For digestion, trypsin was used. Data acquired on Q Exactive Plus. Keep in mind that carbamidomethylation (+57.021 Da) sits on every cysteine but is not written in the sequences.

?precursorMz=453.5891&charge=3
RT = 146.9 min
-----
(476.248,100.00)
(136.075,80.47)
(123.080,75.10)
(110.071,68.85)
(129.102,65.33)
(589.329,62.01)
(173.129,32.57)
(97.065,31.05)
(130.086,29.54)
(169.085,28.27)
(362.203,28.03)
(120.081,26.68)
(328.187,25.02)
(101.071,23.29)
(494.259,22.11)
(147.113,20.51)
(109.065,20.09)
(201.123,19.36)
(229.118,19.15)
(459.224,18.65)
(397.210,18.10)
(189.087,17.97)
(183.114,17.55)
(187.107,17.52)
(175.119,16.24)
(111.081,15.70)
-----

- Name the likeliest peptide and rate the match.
  LDVLESLLNSQK (confidence 99%)

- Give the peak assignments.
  [(476.248, "y4"), (129.102, "y1-H2O"), (589.329, "y5"), (130.086, "y1-NH3"), (362.203, "y3"), (328.187, "b3"), (101.071, "immonium Q"), (147.113, "y1"), (201.123, "a2"), (229.118, "b2"), (459.224, "y4-NH3")]

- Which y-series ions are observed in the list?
  y1, y3, y4 and y5.

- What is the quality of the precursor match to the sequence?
  Compared with the calculated m/z (453.5890), the error amounts to +0.1 ppm.

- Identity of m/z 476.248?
  mz=476.248; ion=y4; description=the last 4 residues (NSQK), charge 1+